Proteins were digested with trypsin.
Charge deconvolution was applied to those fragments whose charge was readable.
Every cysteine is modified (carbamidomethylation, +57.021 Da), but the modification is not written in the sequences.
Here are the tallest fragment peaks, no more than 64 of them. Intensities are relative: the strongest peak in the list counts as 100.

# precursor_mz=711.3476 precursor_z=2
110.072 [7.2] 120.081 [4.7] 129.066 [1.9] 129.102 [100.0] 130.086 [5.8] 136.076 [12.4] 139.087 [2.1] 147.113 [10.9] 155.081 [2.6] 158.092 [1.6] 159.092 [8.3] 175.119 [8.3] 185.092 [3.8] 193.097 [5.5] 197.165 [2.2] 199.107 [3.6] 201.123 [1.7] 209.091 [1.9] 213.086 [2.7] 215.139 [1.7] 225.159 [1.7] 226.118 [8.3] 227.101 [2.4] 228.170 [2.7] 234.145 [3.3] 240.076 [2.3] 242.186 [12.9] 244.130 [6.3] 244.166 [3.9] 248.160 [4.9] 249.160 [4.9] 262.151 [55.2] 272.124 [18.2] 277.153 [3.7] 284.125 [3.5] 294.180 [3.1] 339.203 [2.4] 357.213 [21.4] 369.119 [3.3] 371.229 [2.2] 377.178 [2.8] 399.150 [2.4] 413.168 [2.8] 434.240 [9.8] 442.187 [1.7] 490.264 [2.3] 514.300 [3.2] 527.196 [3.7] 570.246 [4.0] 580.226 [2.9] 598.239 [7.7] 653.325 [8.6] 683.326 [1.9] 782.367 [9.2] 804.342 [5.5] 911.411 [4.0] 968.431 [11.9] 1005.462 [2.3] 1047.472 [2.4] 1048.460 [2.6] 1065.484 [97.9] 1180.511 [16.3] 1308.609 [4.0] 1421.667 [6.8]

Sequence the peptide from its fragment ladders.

The precursor appears at m/z 711.3476 with charge 2+; its neutral mass is 1420.681 Da.

y series read C-terminus first; origin at water plus a proton (19.018):
y1 175.119: +156.101 = R
y2 262.151: +87.032 = S
y3 377.178: +115.027 = D
y4 490.264: +113.086 = L/I
y5 653.325: +163.061 = Y
y6 782.367: +129.042 = E
y7 911.411: +129.044 = E
y8 968.431: +57.020 = G
y9 1065.484: +97.053 = P
y10 1180.511: +115.027 = D
y11 1308.609: +128.098 = K
Gap between the last y ion and the whole peptide (MH+): 113.08 = L/I

In the b series, reading runs from the N-terminus and begins at a proton (1.007):
b2 242.186: +241.179 = a gap consistent with K + L/I
b3 357.213: +115.027 = D

Answer: the peptide is IKDPGEEYLDSR, with calculated mass 1420.683 Da. The steps do not tell L from I, so the letters chosen there are not shown by the ladders.

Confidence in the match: 0.99
Matched peaks:
Imm-Y	136.08
int. PG	155.08
y1-NH3	158.09
y1	175.12
int. DP-CO	185.09
int. DP	213.09
b2-NH3	225.16
b2	242.19
int. KD	244.13
int. YL-CO	249.16
y2	262.15
int. YL	277.15
int. PGE	284.13
b3-H2O	339.20
b3	357.21
y3	377.18
int. DPGE	399.15
int. PGEE	413.17
y4	490.26
y5	653.33
y6	782.37
y7	911.41
y8	968.43
y9-H2O	1047.47
y9-NH3	1048.46
y9	1065.48
y10	1180.51
y11	1308.61